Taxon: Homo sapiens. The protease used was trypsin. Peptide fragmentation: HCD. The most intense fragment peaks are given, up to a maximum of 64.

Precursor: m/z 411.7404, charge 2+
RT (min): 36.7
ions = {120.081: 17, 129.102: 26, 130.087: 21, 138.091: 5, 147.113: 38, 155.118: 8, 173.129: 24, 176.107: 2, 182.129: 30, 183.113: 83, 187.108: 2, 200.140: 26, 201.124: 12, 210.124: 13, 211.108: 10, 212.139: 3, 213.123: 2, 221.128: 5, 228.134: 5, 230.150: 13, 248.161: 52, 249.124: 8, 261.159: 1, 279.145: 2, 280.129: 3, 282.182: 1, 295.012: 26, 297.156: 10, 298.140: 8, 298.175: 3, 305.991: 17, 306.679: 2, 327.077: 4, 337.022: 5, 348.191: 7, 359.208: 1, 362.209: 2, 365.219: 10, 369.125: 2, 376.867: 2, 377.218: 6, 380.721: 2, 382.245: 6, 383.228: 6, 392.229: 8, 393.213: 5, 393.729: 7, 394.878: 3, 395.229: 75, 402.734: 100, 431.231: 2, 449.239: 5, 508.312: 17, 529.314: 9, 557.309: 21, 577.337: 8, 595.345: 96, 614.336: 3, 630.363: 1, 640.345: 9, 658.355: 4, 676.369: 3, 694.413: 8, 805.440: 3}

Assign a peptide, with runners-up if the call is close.
QVSLFTK (99%)

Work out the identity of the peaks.
m/z 147.113: y1 +K
m/z 248.161: y2 +T
m/z 395.229: y3 +F
m/z 508.312: y4 +L
m/z 595.345: y5 +S
m/z 298.175: y5++
m/z 694.413: y6 +V
m/z 228.134: b2 +QV
m/z 676.369: b6
m/z 129.102: y1-H2O
m/z 130.087: y1-NH3
m/z 230.150: y2-H2O
m/z 377.218: y3-H2O
m/z 577.337: y5-H2O
m/z 210.124: b2-H2O
m/z 211.108: b2-NH3
m/z 297.156: b3-H2O
m/z 298.140: b3-NH3
m/z 557.309: b5-H2O
m/z 658.355: b6-H2O
m/z 200.140: a2
m/z 402.734: prec-H2O++
m/z 173.129: int SL-CO
m/z 183.113: int SL-H2O
m/z 187.108: int VS
m/z 201.124: int SL
m/z 221.128: int FT-CO
m/z 249.124: int FT
m/z 261.159: int LF
m/z 348.191: int SLF
m/z 362.209: int LFT
m/z 449.239: int SLFT
m/z 120.081: imm(F)

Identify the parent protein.
Intraflagellar transport protein 122 homolog (IFT122, Q9HBG6), residues 303 to 309.